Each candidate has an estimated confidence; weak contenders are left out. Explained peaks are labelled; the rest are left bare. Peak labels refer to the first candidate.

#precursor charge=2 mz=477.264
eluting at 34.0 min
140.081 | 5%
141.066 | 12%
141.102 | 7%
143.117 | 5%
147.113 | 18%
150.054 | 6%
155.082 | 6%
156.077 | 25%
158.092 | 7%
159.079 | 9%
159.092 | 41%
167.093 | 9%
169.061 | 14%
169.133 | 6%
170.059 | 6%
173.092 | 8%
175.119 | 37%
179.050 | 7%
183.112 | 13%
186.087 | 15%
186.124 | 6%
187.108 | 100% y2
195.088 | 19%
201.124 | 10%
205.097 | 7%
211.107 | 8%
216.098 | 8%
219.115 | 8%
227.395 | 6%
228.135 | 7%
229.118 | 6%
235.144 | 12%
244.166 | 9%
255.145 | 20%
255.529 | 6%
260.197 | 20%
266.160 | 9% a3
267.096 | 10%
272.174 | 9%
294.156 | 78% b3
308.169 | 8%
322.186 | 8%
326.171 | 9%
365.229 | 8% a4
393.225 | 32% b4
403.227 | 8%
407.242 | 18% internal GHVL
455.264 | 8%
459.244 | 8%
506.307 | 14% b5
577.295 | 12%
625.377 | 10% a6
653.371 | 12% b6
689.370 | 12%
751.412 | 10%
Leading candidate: VGHVLFNPA 0.98
Modified residues: none
Elemental formula: C45H68N12O11
Monoisotopic mass: 952.5131 Da
Protein match: Coronin (MMYC01_204312, A0A175W5J3)
Organism: Madurella mycetomatis
Order not fixed by the main ion series: V1-H3, P8-A9

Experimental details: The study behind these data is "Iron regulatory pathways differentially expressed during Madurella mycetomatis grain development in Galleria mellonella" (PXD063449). Species sampled: Madurella mycetomatis. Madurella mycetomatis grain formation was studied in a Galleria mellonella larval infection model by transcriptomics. Sample details: strain: MM55; material: mycelia; treatment: iron limitation; time: 7 days; medium: iron-deplete yeast nitrogen base with glucose and glutamine, pH 6.5; extract: SDS lysate, FASP tryptic digest. Cleaved with trypsin. Instrument: Q Exactive (fragmentation by HCD).